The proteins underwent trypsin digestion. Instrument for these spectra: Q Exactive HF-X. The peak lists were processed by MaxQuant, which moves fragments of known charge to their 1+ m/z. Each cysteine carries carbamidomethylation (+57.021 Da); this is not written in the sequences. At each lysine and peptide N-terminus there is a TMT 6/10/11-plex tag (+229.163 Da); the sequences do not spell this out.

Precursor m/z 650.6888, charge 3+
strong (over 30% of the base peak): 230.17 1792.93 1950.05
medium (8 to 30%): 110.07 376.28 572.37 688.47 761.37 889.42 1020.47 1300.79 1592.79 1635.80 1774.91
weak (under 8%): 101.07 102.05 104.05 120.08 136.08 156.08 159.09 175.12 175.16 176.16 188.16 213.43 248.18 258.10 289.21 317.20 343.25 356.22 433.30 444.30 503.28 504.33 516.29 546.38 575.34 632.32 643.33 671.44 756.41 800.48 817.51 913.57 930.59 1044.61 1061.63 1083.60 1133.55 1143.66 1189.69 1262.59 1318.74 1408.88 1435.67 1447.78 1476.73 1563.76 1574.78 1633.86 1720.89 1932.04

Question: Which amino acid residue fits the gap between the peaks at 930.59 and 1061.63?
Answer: They sit 131.04 apart, and that matches methionine (M) (residue mass 131.04).

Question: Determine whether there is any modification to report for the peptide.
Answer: No modifications to list.

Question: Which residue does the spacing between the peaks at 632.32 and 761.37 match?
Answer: With a residue mass of 129.04, glutamate (E) matches the gap of 129.05.

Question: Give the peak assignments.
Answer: 376.28 -> y1 +K; 688.47 -> y4 +VGR; 817.51 -> y5 +E; 930.59 -> y6 +I; 1061.63 -> y7 +M; 1189.69 -> y8 +Q; 1318.74 -> y9 +E; 1447.78 -> y10 +E; 1633.86 -> y11 +W; 317.20 -> b1 +S; 503.28 -> b2 +W; 632.32 -> b3 +E; 761.37 -> b4 +E; 889.42 -> b5 +Q; 1020.47 -> b6 +M; 1133.55 -> b7 +I; 1262.59 -> b8 +E; 1574.78 -> b11 +VGR; 572.37 -> y3-NH3; 671.44 -> y4-NH3; 800.48 -> y5-NH3; 913.57 -> y6-NH3; 1044.61 -> y7-NH3; 289.21 -> a1; 1950.05 -> p; 101.07 -> immonium Q; 102.05 -> immonium E; 104.05 -> immonium M; 159.09 -> immonium W; 230.17 -> intact tag

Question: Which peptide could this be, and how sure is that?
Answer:
* SWEEQMIEVGRK (98%)